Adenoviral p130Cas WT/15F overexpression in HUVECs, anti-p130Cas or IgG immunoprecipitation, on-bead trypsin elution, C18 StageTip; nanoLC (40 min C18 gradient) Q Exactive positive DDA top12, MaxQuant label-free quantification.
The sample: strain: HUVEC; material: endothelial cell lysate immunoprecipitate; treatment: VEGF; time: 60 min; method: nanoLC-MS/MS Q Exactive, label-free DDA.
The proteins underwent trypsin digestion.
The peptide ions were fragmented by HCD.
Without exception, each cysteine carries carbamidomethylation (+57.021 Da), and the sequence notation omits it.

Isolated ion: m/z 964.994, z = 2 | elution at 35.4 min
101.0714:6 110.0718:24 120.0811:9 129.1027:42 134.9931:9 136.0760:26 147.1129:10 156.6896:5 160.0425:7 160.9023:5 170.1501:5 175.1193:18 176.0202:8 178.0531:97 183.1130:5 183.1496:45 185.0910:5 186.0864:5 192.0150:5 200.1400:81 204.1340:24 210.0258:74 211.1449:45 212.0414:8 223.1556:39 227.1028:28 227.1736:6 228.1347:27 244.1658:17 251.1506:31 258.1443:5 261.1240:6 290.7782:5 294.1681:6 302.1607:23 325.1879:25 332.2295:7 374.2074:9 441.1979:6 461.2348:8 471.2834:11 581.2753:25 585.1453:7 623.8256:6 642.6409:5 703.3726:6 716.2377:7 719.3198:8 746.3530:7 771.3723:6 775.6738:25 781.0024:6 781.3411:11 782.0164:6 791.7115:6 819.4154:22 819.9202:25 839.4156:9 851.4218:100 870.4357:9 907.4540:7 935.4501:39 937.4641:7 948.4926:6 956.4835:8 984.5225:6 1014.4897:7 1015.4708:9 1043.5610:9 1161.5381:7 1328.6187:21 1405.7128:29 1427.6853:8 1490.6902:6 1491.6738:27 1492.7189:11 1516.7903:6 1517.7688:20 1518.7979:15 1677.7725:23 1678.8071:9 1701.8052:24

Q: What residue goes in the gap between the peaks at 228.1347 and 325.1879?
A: The spacing comes out at 97.0532. That corresponds to proline (P), residue mass 97.0528.

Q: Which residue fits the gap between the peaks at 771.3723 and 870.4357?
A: The difference is 99.0634, which corresponds to valine (V), residue mass 99.0684.

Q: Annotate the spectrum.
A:
851.42 y(14)++
200.14 a(2)
129.10 y(1)-H2O
228.13 b(2)
136.08 Y immonium
325.19 b(3)
204.13 y(2)
1328.62 y(11)
147.11 y(1)
870.44 y(7)
374.21 internal PIY
719.32 internal PIYSEE
956.48 precursor-NH3++
332.23 y(3)
746.35 y(12)++
771.37 y(6)

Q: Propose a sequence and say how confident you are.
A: NLPIYSEEIVEM[Oxidation]YKGK (0.99)